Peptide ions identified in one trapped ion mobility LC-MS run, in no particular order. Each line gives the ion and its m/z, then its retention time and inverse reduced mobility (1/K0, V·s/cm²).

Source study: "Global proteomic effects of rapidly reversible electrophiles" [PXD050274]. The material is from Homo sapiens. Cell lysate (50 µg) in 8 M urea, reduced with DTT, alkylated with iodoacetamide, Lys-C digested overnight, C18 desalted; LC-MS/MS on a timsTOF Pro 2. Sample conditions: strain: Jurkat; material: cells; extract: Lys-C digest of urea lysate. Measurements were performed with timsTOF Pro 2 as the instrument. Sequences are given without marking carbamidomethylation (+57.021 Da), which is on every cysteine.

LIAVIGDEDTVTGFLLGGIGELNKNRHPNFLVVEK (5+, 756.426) RT 49.2 min; 1/K0 = 1.037
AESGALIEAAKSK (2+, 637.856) RT 20.7 min; 1/K0 = 1.000
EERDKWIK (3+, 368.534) RT 16.6 min; 1/K0 = 0.708
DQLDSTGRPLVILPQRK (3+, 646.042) RT 28.9 min; 1/K0 = 0.925
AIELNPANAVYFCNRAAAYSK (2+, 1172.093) RT 35.3 min; 1/K0 = 1.236
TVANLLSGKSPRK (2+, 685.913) RT 20.6 min; 1/K0 = 1.005
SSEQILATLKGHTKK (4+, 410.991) RT 22.6 min; 1/K0 = 0.731
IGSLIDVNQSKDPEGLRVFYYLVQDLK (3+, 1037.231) RT 50.4 min; 1/K0 = 1.232
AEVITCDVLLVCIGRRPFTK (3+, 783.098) RT 38.2 min; 1/K0 = 0.975
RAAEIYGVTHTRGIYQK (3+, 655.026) RT 21.1 min; 1/K0 = 0.945
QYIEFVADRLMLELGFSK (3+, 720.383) RT 52.3 min; 1/K0 = 0.965
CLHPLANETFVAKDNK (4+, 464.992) RT 23.7 min; 1/K0 = 0.820
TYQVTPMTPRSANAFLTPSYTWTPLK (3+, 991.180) RT 41.7 min; 1/K0 = 0.985
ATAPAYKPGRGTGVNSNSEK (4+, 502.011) RT 15.3 min; 1/K0 = 0.844
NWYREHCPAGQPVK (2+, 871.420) RT 19.0 min; 1/K0 = 1.059
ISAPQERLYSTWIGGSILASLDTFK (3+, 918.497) RT 51.8 min; 1/K0 = 1.012
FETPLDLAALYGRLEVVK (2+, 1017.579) RT 48.1 min; 1/K0 = 1.269
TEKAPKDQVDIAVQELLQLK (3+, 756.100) RT 42.4 min; 1/K0 = 0.940
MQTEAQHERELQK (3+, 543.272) RT 13.7 min; 1/K0 = 0.767
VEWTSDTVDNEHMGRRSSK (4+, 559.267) RT 20.1 min; 1/K0 = 0.829